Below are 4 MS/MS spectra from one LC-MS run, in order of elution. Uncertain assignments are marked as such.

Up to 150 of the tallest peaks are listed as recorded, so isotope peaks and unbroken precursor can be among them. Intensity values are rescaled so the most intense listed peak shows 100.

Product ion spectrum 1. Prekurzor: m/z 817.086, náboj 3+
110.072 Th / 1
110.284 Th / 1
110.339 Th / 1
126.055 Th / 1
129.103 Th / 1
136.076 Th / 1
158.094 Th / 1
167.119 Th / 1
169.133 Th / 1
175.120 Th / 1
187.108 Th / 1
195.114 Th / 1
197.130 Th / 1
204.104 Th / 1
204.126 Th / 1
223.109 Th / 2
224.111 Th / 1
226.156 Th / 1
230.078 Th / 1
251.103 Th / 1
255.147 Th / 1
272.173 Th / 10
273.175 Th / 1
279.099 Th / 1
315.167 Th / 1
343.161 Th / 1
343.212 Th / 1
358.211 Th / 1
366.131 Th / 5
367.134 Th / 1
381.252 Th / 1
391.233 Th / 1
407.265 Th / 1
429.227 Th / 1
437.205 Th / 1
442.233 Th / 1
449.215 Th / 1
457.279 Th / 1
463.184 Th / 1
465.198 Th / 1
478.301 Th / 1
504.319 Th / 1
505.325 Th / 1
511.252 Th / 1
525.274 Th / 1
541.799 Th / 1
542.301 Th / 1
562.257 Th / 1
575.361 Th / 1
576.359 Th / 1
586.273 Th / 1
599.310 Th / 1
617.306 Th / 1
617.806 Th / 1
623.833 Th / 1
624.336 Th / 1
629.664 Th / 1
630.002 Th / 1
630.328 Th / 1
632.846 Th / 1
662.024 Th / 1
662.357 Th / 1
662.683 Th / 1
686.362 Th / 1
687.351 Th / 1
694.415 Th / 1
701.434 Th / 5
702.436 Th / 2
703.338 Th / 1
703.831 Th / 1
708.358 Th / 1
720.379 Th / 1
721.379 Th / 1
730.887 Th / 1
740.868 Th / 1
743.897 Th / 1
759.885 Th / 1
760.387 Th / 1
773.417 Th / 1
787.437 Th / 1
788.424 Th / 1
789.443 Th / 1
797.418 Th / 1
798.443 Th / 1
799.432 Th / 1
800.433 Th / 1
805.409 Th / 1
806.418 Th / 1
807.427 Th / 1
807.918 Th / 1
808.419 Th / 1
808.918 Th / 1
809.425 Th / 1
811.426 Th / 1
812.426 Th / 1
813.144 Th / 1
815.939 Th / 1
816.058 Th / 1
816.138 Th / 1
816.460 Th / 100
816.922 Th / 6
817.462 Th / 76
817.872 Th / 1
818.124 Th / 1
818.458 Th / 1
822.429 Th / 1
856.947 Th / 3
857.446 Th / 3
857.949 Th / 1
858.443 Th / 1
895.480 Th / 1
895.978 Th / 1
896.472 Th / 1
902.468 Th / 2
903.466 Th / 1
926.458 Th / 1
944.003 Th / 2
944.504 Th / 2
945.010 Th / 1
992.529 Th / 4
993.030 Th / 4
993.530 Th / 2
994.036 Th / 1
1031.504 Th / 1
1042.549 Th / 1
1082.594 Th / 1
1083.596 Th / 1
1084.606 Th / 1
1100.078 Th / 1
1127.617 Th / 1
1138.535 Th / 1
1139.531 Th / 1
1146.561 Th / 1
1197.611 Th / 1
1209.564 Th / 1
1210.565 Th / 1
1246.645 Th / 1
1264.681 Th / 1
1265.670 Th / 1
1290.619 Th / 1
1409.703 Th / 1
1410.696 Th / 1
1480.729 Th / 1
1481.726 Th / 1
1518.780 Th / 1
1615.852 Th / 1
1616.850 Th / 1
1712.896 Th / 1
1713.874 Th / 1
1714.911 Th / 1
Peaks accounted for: y1 (175.120), y2 (272.173), y6 (720.379), y7++ (429.227), y9 (1082.594), y9++ (541.799), y10 (1197.611), y10++ (599.310), y12 (1409.703), y13 (1480.729), y13++ (740.868), y14++ (797.418), y16++ (895.480), y17++ (944.003), y18++ (992.529), b2 (251.103), b3 (366.131), b4 (465.198), b5 (562.257), y1-NH3 (158.094), y2-NH3 (255.147), a2 (223.109), a4 (437.205), internal PP-CO (167.119), internal VP-CO (169.133), internal PP (195.114), internal VP (197.130), internal PK (226.156), internal YD (279.099), internal PVIA (381.252), internal VPPP (391.233), internal PPVI (407.265), internal PVHD (449.215), internal PPVIA (478.301), internal PPPVI (504.319), internal PPPVIA (575.361), imm(H) (110.072), imm(Y) (136.076), a2 isotope (224.111), y2 isotope (273.175), b3 isotope (367.134), internal PPPVI isotope (505.325), y9++ isotope (542.301), internal PPPVIA isotope (576.359), y6 isotope (721.379), y16++ isotope (895.978), y16++ 2nd isotope (896.472), y17++ isotope (944.504), y17++ 2nd isotope (945.010), y18++ isotope (993.030), y18++ 2nd isotope (993.530), y18++ 3rd isotope (994.036), y9 isotope (1083.596), y9 2nd isotope (1084.606), y12 isotope (1410.696), y13 isotope (1481.726)
Leading candidate: SYDVPPPVIAPDDPKHPVHDPR selected as M+1
Confidence: almost certain
PTMs: none | Calculated mass: 2447.2234 Da | Measured neutral mass: 2448.236 Da (M+1 peak)

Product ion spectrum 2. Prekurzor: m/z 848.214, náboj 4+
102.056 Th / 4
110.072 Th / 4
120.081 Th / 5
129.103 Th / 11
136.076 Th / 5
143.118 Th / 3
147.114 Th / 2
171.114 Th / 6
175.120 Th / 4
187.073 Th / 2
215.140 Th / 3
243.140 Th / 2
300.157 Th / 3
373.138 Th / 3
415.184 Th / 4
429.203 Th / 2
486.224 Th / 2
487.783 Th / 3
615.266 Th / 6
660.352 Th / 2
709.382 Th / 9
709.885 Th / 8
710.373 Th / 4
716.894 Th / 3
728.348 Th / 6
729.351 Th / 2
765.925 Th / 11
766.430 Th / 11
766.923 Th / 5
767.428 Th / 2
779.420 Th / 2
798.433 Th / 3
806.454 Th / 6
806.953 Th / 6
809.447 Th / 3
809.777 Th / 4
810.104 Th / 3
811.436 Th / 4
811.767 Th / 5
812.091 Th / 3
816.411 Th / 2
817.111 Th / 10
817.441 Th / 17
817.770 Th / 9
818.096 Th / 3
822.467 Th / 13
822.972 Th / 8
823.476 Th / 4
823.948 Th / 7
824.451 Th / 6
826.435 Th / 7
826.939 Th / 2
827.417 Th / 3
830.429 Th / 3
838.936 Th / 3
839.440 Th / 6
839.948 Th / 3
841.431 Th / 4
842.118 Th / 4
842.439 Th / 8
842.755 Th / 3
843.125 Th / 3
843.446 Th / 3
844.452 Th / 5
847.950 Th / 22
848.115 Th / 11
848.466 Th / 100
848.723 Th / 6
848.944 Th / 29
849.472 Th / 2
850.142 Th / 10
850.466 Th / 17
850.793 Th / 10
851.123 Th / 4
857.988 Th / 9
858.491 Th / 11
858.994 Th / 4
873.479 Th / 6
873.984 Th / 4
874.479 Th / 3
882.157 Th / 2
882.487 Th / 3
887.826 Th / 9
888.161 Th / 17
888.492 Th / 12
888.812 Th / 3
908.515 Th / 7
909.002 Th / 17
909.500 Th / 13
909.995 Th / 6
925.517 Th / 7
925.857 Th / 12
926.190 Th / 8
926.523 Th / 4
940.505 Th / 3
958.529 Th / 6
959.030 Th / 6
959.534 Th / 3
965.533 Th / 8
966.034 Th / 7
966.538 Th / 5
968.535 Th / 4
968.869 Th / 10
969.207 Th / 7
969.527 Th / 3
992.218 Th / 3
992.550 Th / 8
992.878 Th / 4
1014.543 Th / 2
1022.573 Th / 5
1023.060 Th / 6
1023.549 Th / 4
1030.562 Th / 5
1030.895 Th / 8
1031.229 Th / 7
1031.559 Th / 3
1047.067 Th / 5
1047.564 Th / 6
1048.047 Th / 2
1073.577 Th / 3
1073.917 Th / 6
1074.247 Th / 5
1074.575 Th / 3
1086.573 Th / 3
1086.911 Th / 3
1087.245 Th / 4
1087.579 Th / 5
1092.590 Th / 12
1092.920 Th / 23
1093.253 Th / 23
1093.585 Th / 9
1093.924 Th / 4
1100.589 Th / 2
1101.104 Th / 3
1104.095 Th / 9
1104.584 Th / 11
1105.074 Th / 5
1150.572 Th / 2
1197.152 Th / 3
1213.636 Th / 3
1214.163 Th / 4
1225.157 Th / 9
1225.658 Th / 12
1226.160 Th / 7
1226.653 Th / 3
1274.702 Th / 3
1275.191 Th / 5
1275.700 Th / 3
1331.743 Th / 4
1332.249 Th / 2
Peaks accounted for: y1 (175.120), y8++ (487.783), y12++ (709.382), y13++ (765.925), y14++ (822.467), y15++ (857.988), y16++ (908.515), y17++ (965.533), y18++ (1047.067), y19++ (1104.095), y22++ (1225.157), y22+++ (817.111), y23++ (1274.702), y23+++ (850.142), y24+++ (887.826), y25+++ (925.517), y26+++ (968.535), y27+++ (992.218), y28+++ (1030.562), y29+++ (1073.577), y30+++ (1092.590), b2 (171.114), b3 (300.157), b4 (415.184), b5 (486.224), b6 (615.266), b7 (728.348), b8 (841.431), b9 (940.505), y9-NH3 (1086.573), a2 (143.118), internal GE (187.073), internal GEDA (373.138), internal DAEL (429.203), imm(E) (102.056), imm(F) (120.081), imm(Y) (136.076), y12++ isotope (709.885), b7 isotope (729.351), y13++ isotope (766.430), y22+++ isotope (817.441), y22+++ 2nd isotope (817.770), y14++ isotope (822.972), y14++ 2nd isotope (823.476), b8 isotope (842.439), b8 2nd isotope (843.446), y15++ isotope (858.491), y15++ 2nd isotope (858.994), y24+++ isotope (888.161), y24+++ 2nd isotope (888.492), y25+++ isotope (925.857), y25+++ 2nd isotope (926.190), y25+++ 3rd isotope (926.523), y17++ isotope (966.034), y17++ 2nd isotope (966.538), y26+++ isotope (968.869), y26+++ 2nd isotope (969.207), y27+++ isotope (992.550), y27+++ 2nd isotope (992.878), y28+++ isotope (1030.895), y28+++ 2nd isotope (1031.229), y28+++ 3rd isotope (1031.559), y18++ isotope (1047.564), y29+++ isotope (1073.917), y29+++ 2nd isotope (1074.247), y29+++ 3rd isotope (1074.575), y9-NH3 isotope (1087.579), y30+++ isotope (1092.920), y30+++ 2nd isotope (1093.253), y30+++ 3rd isotope (1093.585), y22++ isotope (1225.658), y22++ 2nd isotope (1226.160), y22++ 3rd isotope (1226.653)
Leading candidate: IGEDAELLVGGKNYNTALISQVEGIRTPQFR selected as M+1
Confidence: almost certain
PTMs: none | Calculated mass: 3387.7787 Da | Measured neutral mass: 3388.827 Da (M+1 peak)

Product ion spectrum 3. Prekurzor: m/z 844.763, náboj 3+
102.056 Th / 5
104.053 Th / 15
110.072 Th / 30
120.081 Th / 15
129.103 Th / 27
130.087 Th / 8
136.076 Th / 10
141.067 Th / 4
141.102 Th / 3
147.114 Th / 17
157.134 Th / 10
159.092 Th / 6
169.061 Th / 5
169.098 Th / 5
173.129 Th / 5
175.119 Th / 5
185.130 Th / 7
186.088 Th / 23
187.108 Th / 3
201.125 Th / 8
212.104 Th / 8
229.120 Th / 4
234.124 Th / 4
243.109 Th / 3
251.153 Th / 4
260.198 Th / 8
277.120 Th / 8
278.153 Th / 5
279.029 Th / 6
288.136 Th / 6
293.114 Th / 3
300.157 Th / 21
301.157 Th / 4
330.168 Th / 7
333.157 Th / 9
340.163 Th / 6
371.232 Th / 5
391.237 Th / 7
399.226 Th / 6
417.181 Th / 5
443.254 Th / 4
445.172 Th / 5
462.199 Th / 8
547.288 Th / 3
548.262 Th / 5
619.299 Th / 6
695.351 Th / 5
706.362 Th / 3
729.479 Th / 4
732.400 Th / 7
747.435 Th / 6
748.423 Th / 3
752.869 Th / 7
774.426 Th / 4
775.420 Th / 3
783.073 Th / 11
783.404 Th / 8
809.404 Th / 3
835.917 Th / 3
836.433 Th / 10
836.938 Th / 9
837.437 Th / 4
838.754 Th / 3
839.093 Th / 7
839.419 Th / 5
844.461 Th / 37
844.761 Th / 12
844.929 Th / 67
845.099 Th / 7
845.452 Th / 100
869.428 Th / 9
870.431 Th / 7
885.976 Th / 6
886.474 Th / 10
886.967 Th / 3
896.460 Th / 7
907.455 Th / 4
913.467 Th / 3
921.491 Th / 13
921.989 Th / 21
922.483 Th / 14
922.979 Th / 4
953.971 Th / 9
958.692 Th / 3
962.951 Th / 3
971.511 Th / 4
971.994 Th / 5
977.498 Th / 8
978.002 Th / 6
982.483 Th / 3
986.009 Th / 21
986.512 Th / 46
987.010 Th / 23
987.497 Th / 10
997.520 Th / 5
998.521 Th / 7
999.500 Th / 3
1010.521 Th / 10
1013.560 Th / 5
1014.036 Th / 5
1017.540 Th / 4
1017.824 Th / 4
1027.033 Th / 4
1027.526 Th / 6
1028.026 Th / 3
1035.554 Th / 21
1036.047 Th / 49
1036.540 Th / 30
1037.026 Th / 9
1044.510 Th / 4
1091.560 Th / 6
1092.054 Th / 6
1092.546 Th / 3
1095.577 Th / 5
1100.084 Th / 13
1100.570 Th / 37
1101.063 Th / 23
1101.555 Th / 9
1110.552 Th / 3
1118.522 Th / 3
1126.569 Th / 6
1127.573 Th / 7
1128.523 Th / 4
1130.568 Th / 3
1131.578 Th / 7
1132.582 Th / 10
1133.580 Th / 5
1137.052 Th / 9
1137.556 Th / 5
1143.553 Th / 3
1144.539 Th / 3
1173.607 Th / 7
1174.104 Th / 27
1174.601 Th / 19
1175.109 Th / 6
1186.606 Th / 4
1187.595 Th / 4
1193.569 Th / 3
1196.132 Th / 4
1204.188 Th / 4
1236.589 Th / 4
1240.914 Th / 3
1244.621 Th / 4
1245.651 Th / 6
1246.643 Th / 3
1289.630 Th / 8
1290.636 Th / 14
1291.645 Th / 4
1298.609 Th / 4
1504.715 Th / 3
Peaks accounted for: y1 (147.114), y2 (260.198), y6 (729.479), y15++ (886.474), y16++ (921.989), y17++ (986.512), y18++ (1036.047), y19++ (1100.570), y20++ (1174.104), y20+++ (783.073), b2 (186.088), b3 (333.157), b4 (462.199), b18++ (1037.026), b20++ (1137.052), b21++ (1193.569), y1-H2O (129.103), y1-NH3 (130.087), y3-H2O (371.232), y4-NH3 (443.254), y8-NH3 (1013.560), y16-NH3++ (913.467), y17-H2O++ (977.498), y18-H2O++ (1027.033), y18-NH3++ (1027.526), y19-H2O++ (1091.560), b2-NH3 (169.061), b4-NH3 (445.172), b20-NH3++ (1128.523), p-H2O+++ (838.754), p-NH3+++ (839.093), p+++ (844.761), internal VEA (300.157), internal VEAV (399.226), imm(E) (102.056), imm(F) (120.081), imm(W) (159.092), internal VEA isotope (301.157), y20+++ isotope (783.404), p+++ isotope (845.099), y16++ isotope (922.483), y16++ 2nd isotope (922.979), y17-H2O++ isotope (978.002), y17++ isotope (987.010), y18-NH3++ isotope (1028.026), y18++ isotope (1036.540), y19-H2O++ isotope (1092.054), y19++ isotope (1101.063), b20++ isotope (1137.556), y20++ isotope (1174.601), y20++ 2nd isotope (1175.109)
Leading candidate: ANFEVEAVNN[Deamidated]GREAWDRLAELK
Confidence: less likely
Not ruled out: ANFEVEAVN[Deamidated]NGREAWDRLAELK [less likely]
The fragments leave the site open.
Measured neutral mass: 2531.267 Da

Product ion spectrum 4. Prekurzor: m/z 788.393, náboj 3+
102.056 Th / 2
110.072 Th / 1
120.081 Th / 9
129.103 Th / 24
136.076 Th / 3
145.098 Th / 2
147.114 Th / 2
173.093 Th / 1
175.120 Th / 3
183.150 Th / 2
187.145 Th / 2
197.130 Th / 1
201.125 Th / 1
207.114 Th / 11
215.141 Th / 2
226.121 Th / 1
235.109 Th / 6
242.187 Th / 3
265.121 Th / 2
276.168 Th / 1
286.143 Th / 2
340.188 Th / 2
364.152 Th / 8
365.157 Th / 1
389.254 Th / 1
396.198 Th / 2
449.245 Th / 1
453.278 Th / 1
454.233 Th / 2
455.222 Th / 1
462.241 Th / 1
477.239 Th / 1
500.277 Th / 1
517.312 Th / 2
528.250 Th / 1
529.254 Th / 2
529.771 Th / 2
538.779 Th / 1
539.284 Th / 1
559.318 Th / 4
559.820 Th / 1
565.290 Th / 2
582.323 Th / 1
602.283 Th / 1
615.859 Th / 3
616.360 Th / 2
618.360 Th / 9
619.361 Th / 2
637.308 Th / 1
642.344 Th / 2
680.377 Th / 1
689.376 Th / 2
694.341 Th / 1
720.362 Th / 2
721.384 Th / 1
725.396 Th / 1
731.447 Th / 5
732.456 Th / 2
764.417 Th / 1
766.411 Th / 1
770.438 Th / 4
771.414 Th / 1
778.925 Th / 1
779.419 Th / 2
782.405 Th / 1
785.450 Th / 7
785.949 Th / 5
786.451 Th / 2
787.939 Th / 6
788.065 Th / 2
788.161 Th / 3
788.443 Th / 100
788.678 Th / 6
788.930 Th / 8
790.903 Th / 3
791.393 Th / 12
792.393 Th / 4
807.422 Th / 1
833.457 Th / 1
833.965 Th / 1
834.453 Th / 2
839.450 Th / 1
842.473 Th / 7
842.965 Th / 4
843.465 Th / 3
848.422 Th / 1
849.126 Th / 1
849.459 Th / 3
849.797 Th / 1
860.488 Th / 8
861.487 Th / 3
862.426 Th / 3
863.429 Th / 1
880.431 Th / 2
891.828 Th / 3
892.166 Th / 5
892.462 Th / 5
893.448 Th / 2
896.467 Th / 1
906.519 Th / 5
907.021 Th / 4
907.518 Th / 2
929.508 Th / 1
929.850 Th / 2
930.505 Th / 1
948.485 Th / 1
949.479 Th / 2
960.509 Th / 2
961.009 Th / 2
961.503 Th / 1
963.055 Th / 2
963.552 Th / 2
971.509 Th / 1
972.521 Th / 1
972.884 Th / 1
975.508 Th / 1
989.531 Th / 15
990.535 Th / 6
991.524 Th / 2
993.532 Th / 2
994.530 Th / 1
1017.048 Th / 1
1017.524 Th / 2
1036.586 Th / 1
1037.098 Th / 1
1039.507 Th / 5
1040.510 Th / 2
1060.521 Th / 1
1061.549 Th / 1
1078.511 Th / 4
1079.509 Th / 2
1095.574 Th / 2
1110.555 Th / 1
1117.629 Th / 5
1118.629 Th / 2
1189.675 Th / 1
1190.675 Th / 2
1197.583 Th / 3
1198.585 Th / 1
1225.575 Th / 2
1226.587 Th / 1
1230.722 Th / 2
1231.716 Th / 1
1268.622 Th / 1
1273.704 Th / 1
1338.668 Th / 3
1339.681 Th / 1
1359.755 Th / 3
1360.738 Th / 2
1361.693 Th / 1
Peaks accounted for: y1 (175.120), y4 (565.290), y5 (694.341), y6 (791.393), y6++ (396.198), y8 (1039.507), y9 (1110.555), y10 (1197.583), y11 (1268.622), b7 (880.431), b8 (993.532), b5-H2O (637.308), b7-H2O (862.426), b8-H2O (975.508), b9-H2O++ (538.779), a1 (102.056), a2 (265.121), p+++ (788.065), imm(F) (120.081), imm(Y) (136.076), b9-H2O++ isotope (539.284), y6 isotope (792.393), b7-H2O isotope (863.429), b8 isotope (994.530), y8 isotope (1040.510), y10 isotope (1198.585)
Leading candidate: EYYKAPQITASAFTPEGWFR selected as M+1
Confidence: highly likely
PTMs: none | Calculated mass: 2361.1430 Da | Measured neutral mass: 2362.157 Da (M+1 peak)

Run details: The study's record names Nitratidesulfovibrio vulgaris str. Hildenborough and Methanococcus maripaludis S2. Sample conditions: material: whole cells; medium: CCMA medium, anaerobic, 37 °C; time: stationary phase. The digesting enzyme was trypsin. Instrument: Orbitrap Exploris 480, HCD.